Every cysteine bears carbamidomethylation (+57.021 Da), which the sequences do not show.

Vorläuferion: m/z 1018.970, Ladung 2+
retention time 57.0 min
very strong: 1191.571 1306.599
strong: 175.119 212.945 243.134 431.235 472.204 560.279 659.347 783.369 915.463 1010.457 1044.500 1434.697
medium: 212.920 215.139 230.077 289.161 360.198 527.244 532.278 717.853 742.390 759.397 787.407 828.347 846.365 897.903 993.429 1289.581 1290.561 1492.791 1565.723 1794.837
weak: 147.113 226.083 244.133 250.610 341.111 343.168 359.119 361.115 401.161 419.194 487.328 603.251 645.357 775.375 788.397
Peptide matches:
#1 LENDMKDFEQQVEAANR, confident
Monoisotopic mass: 2035.9269 Da | Intensity explained: 83% | Bonds covered: 14 of 16 | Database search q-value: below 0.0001 | Neutral mass: 2035.925 Da
Peak assignments:
m/z 1306.60: y11
m/z 1191.57: y10
m/z 1434.70: y12
m/z 1044.50: y9
m/z 915.46: y8
m/z 431.24: y4
m/z 472.20: b4
m/z 560.28: y5
m/z 659.35: y6
m/z 1010.46: prec-NH3^2
m/z 783.37: y13^2
m/z 175.12: y1
m/z 243.13: b2
m/z 787.41: y7
m/z 215.14: a2
m/z 846.37: b7
m/z 1565.72: y13
m/z 897.90: y15^2
m/z 717.85: y12^2
m/z 289.16: y2
m/z 360.20: y3
m/z 1289.58: y11-NH3
m/z 993.43: b8
m/z 230.08: internal ND
m/z 828.35: b7-H2O
m/z 361.12: internal NDM
m/z 603.25: b5
m/z 343.17: y3-NH3
m/z 341.11: internal END-H2O
m/z 359.12: internal END

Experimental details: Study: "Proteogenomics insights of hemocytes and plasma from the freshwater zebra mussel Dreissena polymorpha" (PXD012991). The origin of the sample is Dreissena polymorpha. The proteins were cleaved with trypsin. The mass spectrometer used for acquisition was Q Exactive.